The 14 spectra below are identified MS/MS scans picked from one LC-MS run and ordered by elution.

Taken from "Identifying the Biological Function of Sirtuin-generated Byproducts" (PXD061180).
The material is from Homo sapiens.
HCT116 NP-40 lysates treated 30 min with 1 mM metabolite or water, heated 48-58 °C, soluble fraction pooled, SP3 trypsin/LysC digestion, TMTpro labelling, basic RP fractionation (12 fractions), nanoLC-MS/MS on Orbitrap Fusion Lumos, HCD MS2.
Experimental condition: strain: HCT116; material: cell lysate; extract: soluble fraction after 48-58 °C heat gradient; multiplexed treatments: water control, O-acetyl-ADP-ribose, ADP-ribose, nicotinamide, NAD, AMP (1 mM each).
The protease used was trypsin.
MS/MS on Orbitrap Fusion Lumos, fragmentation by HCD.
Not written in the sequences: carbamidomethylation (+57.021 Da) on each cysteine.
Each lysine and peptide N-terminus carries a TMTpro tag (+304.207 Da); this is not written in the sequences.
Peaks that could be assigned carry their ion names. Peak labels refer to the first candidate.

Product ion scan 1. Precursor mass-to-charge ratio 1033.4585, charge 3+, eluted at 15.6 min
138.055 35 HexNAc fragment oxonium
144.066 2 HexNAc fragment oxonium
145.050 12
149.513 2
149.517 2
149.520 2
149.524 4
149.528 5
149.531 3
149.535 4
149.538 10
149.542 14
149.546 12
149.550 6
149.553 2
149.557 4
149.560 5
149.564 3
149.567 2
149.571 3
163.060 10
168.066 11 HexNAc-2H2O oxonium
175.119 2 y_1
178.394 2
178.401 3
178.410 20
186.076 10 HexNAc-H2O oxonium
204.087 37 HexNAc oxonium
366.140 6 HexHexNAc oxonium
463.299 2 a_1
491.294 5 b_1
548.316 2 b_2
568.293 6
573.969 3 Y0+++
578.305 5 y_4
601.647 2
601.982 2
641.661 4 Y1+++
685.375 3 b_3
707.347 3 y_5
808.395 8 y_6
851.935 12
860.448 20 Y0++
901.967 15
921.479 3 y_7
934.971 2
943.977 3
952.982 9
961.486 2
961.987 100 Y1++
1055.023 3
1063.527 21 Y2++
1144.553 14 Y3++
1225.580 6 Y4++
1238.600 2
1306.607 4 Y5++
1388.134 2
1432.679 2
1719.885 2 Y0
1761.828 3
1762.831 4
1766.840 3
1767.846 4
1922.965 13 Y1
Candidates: {"WGHN(+1378.48)ITEFQQR": "highly likely"}
Neutral mass: 3097.354 Da
Residues whose order the peaks leave open: F8-Q10

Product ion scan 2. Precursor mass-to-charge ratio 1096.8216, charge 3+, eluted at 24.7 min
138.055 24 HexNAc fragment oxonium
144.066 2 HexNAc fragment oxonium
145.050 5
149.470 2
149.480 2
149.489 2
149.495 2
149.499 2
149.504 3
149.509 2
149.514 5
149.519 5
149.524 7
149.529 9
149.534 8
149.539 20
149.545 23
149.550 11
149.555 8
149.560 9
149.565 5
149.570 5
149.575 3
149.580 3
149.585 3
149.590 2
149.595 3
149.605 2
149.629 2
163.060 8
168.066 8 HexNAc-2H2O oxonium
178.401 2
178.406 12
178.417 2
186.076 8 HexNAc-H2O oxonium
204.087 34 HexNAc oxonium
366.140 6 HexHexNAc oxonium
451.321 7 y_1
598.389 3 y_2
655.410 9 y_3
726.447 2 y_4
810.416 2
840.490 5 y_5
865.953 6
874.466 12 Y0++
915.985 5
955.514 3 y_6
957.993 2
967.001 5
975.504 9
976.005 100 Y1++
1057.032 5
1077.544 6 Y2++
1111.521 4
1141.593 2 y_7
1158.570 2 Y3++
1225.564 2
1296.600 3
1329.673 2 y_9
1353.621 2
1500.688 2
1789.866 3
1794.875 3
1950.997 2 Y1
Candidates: {"N(+1540.53)TSWDNAGFK": "highly likely"}
Neutral mass: 3287.443 Da
Residues whose order the peaks leave open: T2-S3

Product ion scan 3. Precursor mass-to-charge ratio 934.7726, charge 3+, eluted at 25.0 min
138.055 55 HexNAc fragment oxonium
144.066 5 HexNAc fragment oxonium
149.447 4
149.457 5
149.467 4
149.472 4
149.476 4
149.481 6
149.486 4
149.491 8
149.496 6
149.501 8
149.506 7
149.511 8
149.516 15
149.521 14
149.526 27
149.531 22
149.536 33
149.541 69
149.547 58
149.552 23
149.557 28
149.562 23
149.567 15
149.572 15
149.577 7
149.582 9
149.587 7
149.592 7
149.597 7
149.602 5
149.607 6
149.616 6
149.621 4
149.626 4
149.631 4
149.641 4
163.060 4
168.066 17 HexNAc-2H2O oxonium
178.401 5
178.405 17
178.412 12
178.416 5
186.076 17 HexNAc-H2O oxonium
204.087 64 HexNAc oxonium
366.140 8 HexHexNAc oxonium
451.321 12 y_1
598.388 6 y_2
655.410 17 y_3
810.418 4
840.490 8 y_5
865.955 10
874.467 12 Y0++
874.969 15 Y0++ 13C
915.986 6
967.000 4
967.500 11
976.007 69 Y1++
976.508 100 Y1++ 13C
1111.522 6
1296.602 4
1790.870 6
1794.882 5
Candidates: {"N(+1054.37)TSWDNAGFK": "highly likely"}
Neutral mass: 2801.296 Da
Residues whose order the peaks leave open: N1-D5, N6-A7

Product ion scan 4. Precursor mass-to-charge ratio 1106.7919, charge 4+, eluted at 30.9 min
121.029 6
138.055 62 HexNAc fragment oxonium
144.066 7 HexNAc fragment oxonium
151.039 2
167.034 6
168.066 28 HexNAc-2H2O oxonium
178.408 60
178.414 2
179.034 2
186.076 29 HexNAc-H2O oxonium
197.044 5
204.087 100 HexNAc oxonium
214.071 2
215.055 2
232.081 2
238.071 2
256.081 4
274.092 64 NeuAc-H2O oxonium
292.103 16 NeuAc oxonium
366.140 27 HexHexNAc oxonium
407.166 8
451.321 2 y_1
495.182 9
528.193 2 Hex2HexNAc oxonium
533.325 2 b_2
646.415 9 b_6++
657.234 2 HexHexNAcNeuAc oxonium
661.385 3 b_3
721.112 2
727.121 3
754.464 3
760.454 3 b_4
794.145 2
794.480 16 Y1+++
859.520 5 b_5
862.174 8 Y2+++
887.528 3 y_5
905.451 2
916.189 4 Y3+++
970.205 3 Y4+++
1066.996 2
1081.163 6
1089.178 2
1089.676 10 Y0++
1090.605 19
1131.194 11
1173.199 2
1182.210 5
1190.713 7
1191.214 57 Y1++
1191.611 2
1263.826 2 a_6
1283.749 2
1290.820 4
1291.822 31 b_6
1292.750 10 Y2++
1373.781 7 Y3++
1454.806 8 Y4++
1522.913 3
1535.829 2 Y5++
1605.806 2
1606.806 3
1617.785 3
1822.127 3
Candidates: {"VEQVVKPPQN(+2245.80)K": "highly likely"}
Neutral mass: 4423.138 Da
Residues whose order the peaks leave open: V1-E2, P7-N10

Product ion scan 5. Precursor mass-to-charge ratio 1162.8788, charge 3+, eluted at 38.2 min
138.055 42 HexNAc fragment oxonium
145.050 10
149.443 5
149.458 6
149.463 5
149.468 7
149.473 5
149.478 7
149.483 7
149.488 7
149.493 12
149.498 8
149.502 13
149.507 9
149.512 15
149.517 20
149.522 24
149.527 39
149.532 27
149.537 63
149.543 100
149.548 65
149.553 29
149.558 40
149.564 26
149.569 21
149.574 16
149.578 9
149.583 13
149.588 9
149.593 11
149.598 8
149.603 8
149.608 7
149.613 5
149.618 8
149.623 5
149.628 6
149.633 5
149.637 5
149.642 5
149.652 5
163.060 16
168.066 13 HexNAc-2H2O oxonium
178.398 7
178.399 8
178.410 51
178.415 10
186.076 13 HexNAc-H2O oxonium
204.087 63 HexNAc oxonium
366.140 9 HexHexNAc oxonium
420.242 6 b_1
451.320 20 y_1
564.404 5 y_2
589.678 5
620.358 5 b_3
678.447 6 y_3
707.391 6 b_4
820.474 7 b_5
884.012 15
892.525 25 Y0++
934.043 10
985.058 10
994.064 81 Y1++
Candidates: {"DSLSIN(+1702.58)ATNIK": "highly likely"}
Neutral mass: 3485.615 Da
Residues whose order the peaks leave open: S2-L3, N6-T8

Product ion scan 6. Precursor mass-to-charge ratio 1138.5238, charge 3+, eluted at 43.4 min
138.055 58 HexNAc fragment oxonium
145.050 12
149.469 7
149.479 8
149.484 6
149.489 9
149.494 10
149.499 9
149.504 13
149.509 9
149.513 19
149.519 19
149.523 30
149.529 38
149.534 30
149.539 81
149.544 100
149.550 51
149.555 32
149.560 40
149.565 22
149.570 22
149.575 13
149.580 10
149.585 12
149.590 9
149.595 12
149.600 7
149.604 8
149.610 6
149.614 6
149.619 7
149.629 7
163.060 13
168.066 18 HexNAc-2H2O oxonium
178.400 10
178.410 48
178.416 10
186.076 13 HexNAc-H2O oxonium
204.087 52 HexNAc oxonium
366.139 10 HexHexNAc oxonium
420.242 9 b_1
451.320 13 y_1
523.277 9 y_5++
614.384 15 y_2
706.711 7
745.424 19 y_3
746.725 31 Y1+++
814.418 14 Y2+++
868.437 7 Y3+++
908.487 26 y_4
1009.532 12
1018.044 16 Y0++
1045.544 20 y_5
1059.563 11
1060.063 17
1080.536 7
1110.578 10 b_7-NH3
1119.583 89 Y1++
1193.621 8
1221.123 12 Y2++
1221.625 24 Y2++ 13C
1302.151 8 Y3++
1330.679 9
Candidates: {"DLN(+1378.48)ETIHYMYK": "highly likely"}
Neutral mass: 3412.550 Da
Residues whose order the peaks leave open: L2-I6

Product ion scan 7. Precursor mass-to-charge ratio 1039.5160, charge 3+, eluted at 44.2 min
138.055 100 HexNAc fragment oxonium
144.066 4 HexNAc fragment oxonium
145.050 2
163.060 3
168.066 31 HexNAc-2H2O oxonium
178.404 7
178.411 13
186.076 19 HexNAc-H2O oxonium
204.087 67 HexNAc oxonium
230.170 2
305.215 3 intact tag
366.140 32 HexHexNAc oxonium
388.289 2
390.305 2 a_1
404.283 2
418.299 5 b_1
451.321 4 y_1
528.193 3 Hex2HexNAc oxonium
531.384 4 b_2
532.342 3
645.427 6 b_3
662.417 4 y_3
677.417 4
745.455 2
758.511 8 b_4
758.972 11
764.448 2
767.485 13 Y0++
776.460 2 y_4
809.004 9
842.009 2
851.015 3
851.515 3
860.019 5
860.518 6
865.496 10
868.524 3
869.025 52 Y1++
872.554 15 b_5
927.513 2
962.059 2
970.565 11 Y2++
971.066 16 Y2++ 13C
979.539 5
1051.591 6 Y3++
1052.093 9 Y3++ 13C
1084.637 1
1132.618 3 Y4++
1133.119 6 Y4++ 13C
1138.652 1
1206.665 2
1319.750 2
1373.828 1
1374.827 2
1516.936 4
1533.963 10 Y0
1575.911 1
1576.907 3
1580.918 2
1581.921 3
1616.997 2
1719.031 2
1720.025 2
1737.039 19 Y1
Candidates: {"LLNINPN(+1581.56)K via the M+1 peak": "highly likely"}
Neutral mass: 3115.526 Da (M+1 peak)
Residues whose order the peaks leave open: P6-N7

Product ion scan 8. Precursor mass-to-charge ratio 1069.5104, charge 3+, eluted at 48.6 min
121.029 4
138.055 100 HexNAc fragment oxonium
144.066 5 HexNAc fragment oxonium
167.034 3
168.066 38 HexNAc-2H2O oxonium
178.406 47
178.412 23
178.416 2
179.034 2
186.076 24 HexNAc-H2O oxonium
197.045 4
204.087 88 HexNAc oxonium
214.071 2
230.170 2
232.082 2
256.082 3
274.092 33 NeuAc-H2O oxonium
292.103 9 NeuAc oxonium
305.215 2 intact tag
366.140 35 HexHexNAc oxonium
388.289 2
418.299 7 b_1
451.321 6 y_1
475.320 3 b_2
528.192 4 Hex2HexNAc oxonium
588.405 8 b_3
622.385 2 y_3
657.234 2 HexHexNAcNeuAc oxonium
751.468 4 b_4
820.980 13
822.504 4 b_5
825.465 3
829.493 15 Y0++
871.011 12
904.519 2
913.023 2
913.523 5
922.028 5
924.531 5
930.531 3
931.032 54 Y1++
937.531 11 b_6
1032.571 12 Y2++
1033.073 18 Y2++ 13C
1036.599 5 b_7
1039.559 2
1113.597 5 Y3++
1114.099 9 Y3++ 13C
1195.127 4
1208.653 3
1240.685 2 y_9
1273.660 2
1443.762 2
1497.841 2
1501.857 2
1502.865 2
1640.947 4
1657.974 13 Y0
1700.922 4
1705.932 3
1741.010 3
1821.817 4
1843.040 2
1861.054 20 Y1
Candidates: {"LGIYADVGN(+1548.54)K": "highly likely"}
Neutral mass: 3205.509 Da
Residues whose order the peaks leave open: G8-N9

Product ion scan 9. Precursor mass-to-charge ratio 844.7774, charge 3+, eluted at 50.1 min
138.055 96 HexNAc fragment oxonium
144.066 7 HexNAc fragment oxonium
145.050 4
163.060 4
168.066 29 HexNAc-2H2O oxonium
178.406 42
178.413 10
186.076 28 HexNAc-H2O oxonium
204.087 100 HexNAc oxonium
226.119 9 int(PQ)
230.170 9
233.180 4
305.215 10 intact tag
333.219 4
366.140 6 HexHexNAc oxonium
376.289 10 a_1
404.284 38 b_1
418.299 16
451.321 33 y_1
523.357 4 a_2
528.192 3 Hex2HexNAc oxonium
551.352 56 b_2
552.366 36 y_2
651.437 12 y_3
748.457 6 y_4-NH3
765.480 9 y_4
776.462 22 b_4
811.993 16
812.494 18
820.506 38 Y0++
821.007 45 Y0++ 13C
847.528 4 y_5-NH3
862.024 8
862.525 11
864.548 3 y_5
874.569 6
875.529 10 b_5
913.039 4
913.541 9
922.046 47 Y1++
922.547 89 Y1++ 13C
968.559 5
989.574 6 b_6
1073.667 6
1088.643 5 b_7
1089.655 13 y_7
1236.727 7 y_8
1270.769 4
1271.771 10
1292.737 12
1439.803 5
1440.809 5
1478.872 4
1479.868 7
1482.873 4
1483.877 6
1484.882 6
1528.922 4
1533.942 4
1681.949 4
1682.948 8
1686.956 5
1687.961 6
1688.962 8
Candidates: {"VFPQVN(+892.32)VTK": "highly likely"}
Neutral mass: 2531.310 Da
Residues whose order the peaks leave open: P3-Q4

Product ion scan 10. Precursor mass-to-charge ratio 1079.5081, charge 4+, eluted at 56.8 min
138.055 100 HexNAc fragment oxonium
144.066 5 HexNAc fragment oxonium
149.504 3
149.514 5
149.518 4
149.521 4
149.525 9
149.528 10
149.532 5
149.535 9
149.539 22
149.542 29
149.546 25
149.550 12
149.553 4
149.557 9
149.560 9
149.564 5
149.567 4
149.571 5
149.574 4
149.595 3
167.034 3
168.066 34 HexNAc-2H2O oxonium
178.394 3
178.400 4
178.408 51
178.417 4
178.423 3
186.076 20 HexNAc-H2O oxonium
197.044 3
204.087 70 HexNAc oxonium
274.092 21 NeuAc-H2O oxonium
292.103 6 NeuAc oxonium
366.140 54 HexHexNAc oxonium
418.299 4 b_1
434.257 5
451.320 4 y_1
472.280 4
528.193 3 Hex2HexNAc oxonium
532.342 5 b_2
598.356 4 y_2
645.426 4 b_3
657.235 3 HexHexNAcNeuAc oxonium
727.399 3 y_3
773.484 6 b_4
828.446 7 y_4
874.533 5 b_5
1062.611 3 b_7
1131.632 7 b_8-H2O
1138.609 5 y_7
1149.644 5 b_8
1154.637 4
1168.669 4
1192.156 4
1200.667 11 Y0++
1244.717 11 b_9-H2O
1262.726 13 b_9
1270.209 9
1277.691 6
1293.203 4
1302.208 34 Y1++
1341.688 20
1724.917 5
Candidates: {"LNLQTSTSIPN(+1913.68)VTEM(+15.99)K via the M+1 peak": "highly likely"}
Neutral mass: 4314.003 Da (M+1 peak)
Residues whose order the peaks leave open: S6-T7, P10-V12

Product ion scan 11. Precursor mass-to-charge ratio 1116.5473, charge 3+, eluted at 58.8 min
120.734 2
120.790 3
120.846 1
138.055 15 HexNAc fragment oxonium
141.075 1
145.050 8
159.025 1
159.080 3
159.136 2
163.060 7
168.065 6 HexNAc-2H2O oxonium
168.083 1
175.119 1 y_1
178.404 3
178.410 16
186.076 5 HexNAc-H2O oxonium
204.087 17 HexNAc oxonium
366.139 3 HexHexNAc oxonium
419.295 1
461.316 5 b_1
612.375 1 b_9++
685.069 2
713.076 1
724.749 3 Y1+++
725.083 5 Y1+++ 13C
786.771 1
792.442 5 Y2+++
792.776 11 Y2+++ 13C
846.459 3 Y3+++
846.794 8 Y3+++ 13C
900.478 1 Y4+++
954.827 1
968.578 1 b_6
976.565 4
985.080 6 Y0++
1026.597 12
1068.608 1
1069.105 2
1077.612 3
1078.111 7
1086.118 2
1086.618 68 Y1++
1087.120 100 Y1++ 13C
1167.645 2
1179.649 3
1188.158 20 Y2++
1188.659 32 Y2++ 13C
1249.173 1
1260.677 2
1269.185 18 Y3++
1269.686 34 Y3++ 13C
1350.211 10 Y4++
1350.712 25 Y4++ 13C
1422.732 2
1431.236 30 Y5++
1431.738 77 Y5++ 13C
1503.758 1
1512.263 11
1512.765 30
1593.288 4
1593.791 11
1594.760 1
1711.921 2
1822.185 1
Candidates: {"RPPLAELAALN(+1378.48)LSGSR": "highly likely"}
Neutral mass: 3346.620 Da
Residues whose order the peaks leave open: P2-E6, L7-A9, L10-S15

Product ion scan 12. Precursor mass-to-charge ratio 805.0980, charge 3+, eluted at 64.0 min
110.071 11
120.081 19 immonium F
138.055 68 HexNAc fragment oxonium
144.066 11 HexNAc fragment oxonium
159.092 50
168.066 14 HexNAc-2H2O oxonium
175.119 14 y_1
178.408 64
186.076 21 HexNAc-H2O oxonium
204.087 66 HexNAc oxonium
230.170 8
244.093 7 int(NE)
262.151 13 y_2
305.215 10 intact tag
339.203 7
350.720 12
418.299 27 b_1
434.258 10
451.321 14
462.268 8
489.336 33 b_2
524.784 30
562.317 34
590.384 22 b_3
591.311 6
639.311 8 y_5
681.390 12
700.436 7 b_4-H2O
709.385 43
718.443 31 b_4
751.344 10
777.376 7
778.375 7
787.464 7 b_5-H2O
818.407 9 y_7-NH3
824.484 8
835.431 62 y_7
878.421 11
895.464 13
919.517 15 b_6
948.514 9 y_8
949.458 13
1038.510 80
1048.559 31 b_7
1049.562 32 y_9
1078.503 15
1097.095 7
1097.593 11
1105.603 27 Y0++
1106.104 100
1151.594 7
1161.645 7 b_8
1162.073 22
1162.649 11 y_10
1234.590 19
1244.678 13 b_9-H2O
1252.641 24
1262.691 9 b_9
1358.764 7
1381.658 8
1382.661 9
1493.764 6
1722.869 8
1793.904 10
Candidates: {"LATQSNEITIPVTFESR + O-linked sugar of composition HexNAc1 (+203.079 Da) (site open)": "highly likely"}
Neutral mass: 2412.272 Da

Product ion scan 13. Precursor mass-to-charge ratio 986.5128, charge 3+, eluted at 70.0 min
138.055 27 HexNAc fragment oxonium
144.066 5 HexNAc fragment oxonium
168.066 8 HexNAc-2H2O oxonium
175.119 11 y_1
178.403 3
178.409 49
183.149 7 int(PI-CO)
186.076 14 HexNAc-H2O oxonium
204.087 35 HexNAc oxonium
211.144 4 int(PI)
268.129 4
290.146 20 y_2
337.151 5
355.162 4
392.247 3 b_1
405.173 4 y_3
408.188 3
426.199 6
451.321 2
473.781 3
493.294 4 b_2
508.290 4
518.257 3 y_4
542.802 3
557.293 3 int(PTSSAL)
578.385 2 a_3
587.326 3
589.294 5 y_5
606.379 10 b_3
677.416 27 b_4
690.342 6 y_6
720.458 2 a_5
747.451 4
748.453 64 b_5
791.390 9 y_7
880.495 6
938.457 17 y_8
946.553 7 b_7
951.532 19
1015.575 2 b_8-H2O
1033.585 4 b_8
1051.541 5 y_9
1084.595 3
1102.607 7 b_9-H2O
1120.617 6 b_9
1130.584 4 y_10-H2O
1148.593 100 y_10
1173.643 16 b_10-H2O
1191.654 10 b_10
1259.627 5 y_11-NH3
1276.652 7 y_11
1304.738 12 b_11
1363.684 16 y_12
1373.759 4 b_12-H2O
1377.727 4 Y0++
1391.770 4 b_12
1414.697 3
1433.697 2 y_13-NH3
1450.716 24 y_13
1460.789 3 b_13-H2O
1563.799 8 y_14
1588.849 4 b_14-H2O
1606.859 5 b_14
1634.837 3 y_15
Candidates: {"STIAAPTSSALSSQPIFTTAIDDR + O-linked sugar of composition HexNAc1 (+203.079 Da) (site open)": "highly likely"}
Neutral mass: 2956.517 Da

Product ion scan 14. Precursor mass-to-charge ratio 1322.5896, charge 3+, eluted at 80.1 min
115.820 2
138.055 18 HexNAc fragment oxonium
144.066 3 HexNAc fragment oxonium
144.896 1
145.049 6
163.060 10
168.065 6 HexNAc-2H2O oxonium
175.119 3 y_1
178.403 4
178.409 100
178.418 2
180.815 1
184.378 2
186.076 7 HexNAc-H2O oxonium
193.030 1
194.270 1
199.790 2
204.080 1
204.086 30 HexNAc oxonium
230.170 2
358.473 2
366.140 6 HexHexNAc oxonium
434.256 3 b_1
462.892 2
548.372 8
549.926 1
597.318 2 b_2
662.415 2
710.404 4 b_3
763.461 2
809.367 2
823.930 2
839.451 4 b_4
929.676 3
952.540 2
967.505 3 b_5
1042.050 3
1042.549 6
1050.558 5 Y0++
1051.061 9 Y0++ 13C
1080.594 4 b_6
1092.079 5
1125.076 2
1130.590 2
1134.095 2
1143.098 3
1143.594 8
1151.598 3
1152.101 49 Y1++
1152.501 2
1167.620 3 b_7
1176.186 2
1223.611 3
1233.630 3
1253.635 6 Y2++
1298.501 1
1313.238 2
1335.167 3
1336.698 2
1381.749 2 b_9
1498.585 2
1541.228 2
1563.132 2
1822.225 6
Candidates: {"EYLEQISTLIN(+1864.63)TTDR via the M+1 peak": "highly likely"}
Neutral mass: 3964.747 Da (M+1 peak)
Residues whose order the peaks leave open: T8-L9, I10-D14